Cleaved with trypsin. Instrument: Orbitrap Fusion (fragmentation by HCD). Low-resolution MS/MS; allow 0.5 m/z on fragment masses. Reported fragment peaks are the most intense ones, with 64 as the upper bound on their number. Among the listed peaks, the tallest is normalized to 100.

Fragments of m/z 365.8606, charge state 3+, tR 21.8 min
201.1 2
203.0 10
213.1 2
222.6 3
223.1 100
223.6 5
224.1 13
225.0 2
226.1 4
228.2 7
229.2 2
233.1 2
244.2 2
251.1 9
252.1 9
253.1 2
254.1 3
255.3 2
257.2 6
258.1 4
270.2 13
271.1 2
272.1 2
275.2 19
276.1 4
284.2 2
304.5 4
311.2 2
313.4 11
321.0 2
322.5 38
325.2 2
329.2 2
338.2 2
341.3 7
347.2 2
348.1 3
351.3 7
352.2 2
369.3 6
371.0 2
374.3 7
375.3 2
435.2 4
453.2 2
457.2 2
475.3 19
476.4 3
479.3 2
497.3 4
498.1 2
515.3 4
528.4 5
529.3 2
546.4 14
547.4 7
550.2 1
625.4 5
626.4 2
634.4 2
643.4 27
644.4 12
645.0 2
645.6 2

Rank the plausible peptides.
SYSDPATVKK (confidence 0.99)

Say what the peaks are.
223.1 a2, 233.1 b2-H2O, 251.1 b2, 257.2 y2-H2O, 275.2 y2, 313.4 y6-H2O(2+), 322.5 y6(2+), 374.3 y3, 375.3 y3+i, 453.2 b4, 475.3 y4, 476.4 y4+i, 546.4 y5, 547.4 y5+i, 643.4 y6, 644.4 y6+i

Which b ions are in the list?
b2 and b4.

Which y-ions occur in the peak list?
y2, y3, y4, y5 and y6.